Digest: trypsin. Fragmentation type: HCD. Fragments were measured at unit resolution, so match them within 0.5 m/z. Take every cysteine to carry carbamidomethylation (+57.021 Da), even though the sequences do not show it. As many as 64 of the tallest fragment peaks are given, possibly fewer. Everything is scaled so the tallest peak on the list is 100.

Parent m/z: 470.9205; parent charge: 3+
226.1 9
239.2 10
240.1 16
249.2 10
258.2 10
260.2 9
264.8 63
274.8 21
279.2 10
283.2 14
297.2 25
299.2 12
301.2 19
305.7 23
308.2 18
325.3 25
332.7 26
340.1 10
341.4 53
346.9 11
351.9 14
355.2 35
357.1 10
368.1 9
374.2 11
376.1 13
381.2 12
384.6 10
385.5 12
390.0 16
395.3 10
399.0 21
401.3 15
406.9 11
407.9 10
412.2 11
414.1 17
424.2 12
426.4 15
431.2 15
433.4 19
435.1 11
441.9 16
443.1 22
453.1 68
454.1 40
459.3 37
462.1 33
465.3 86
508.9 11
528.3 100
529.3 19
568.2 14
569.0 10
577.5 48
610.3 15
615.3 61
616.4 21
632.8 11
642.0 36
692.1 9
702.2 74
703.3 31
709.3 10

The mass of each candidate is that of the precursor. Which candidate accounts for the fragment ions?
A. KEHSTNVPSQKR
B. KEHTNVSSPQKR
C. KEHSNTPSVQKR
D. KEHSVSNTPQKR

Final answer: B, KEHTNVSSPQKR. How many b and y ions match? 10 for A, 19 for B, 8 for C and 10 for D.

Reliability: very strong
Ions assigned: {"258.2": "b2", "264.8": "y4^2", "351.9": "y6^2", "355.2": "b6^2", "395.3": "b3", "401.3": "y7^2", "431.2": "y3", "508.9": "y9^2", "528.3": "y4", "529.3": "y4 M+1", "577.5": "y10^2", "610.3": "b5", "615.3": "y5", "616.4": "y5 M+1", "642.0": "y11^2", "702.2": "y6", "703.3": "y6 M+1", "709.3": "b6"}